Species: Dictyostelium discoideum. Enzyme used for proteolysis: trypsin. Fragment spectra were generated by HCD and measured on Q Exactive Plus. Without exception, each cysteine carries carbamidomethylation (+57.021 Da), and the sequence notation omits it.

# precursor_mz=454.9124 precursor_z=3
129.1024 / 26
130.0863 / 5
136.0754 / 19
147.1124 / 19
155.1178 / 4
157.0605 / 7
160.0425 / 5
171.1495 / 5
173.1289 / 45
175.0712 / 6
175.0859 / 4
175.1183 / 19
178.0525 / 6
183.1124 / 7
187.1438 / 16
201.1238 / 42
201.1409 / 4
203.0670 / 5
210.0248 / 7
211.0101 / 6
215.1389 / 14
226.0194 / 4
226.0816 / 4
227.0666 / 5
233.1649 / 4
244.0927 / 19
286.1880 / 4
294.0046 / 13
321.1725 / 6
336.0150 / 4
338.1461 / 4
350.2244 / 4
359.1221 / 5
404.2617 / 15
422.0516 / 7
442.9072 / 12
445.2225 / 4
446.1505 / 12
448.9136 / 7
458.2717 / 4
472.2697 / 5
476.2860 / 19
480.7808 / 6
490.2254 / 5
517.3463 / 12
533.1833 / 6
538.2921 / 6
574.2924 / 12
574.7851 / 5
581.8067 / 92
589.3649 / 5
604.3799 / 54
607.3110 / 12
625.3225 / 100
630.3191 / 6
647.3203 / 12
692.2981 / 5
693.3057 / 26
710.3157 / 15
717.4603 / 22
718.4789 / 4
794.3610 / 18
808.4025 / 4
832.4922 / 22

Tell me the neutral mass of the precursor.
Applying (m/z − 1.00728) × 3 yields 1361.715 Da.

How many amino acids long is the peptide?
Length: 12 residues.

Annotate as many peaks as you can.
y11(2+) (625.3225), y10(2+) (581.8067), y5 (604.3799), a2 (173.1289), b2 (201.1238), y1-H2O (129.1024), y7 (832.4922), y6 (717.4603), y1 (147.1124), DQ internal (244.0927), LT-CO internal (187.1438), y3 (404.2617), LT internal (215.1389), SDQD internal (446.1505), y4 (517.3463), SS-H2O internal (157.0605), precursor-H2O(3+) (448.9136), b2-H2O (183.1124), y9(2+) (538.2921), y8(2+) (480.7808), SS internal (175.0712), y8-NH3(2+) (472.2697), DQD internal (359.1221), SD internal (203.0670), y1-NH3 (130.0863), y2-NH3 (286.1880), SLTR internal (458.2717)

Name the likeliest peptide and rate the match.
LSSDQDISLTRK, probability 0.99

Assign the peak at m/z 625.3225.
The peak at m/z 625.3225 comes from y11(2+), that is, the last 11 residues (SSDQDISLTRK), charge 2+.

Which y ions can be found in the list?
y1, y3, y4, y5, y6, y7, y8, y9, y10 and y11.